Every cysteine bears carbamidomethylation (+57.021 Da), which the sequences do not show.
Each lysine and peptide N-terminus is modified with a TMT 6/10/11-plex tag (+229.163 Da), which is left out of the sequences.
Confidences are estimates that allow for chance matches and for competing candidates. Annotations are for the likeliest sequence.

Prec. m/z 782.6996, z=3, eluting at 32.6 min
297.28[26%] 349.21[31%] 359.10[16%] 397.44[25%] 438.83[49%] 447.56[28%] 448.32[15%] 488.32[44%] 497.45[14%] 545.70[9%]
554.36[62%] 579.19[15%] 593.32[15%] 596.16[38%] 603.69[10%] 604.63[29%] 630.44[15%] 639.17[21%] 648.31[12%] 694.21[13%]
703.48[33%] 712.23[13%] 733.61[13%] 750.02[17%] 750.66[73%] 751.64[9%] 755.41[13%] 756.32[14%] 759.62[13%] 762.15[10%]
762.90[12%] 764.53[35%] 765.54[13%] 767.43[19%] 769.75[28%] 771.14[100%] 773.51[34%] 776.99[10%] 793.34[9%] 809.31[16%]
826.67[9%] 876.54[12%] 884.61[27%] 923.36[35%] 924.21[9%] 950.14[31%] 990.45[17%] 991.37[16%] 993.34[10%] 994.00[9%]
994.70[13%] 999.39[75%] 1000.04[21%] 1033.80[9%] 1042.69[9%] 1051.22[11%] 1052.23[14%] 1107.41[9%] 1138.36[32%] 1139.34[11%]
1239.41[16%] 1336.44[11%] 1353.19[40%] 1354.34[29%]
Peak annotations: b3^2 297.28, y3 349.21, b1 359.10, b5^2 397.44, b7^2 497.45, b8^2 554.36, y5 579.19, b3 593.32, b9^2 604.63, b10^2 648.31, y6 694.21, b11-18^2 703.48, b11^2 712.23, b12^2 769.75, b5 793.34, y7 809.31, b14^2 884.61, y8 923.36, y8+i 924.21, b15^2 950.14, b16-18^2 990.45, b7 993.34, y18^2 994.70, b16^2 999.39, y9 1051.22, b8 1107.41, y10 1138.36, y10+i 1139.34, y11 1239.41
Putative peptide: EPHAETVNTSQNDDMVSSR
Confidence in the match: 99%
Alternatives: -
Modifications: only the fixed ones; Chemical formula: C91[13C]4H153N28[15N]O38S; Mass error: +0.6 ppm; Matched intensity: 45%; Protein match: Protein ELYS (Ahctf1, Q8CJF7); Location: 1716-1734; Species: Mus musculus; Order not shown by the fragments: P2-H3, A4-E5, T6-V7, S17-R19

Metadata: The study's record names Homo sapiens and Mus musculus. The sample: material: hippocampus; tmt channels: Ubqln2 knockout and wild type littermates mixed; method: TMT10-plex SPS-MS3, Orbitrap Fusion; fraction: 4. The protein sample was treated with trypsin for digestion. Fragmentation technique: CID. Low-resolution MS/MS; allow 0.5 m/z on fragment masses.